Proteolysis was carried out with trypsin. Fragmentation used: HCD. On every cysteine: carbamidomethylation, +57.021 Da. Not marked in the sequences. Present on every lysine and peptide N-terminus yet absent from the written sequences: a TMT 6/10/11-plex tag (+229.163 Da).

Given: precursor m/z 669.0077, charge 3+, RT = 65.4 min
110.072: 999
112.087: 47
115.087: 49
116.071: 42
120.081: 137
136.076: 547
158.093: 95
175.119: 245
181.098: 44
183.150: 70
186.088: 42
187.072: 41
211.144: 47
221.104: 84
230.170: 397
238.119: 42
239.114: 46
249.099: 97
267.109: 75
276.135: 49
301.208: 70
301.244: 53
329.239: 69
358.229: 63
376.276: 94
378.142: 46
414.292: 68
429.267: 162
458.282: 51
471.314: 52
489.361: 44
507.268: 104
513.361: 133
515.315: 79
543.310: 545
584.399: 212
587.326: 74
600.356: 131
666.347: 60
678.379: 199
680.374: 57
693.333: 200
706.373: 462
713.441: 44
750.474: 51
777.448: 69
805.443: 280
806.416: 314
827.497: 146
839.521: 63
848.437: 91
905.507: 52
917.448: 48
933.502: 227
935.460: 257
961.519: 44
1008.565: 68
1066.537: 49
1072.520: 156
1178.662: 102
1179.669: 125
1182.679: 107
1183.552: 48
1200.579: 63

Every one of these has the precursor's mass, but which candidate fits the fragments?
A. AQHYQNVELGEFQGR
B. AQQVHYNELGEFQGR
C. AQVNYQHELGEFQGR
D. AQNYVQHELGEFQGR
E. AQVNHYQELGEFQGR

D: AQNYVQHELGEFQGR.

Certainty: near certain
Peak assignments:
  175.119 y1
  507.268 y4
  693.333 y6
  806.416 y7
  935.460 y8
  1072.520 y9
  1200.579 y10
  301.208 b1
  429.267 b2
  543.310 b3
  706.373 b4
  805.443 b5
  933.502 b6
  158.093 y1-NH3
  917.448 y8-H2O
  1183.552 y10-NH3
  515.315 a3
  678.379 a4
  777.448 a5
  905.507 a6
  186.088 QG internal
  187.072 GE internal
  239.114 HE-CO internal
  249.099 HE-H2O internal
  267.109 HE internal
  276.135 FQ internal
  110.072 Imm-H
  112.087 Imm-R-NH3
  120.081 Imm-F
  136.076 Imm-Y
  230.170 intact tag